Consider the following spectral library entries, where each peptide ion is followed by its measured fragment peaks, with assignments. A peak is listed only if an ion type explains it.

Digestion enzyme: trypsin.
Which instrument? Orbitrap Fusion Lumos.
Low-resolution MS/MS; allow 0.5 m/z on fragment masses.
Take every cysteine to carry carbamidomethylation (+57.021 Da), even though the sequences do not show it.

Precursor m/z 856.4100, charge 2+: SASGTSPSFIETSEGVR
> 175.17	18 [y1]
> 228.16	38 [b3-H2O]
> 331.30	34 [y3]
> 386.19	28 [b5-H2O]
> 460.31	18 [y4]
> 473.27	54 [b6-H2O]
> 491.31	18 [b6]
> 547.37	30 [y5]
> 611.54	108 [y11^2]
> 648.34	98 [y6]
> 759.53	44 [y7-H2O]
> 777.40	205 [y7]
> 847.46	21 [parent-H2O^2]
> 890.55	155 [y8]
> 1037.61	137 [y9]
> 1106.63	22 [y10-H2O]
> 1124.64	131 [y10]
> 1203.69	52 [y11-H2O]
> 1221.67	1000 [y11]
> 1290.78	32 [y12-H2O]
> 1308.73	336 [y12]
> 1409.75	70 [y13]
> 1466.85	68 [y14]
> 1553.85	37 [y15]
How sure: very strong, 99%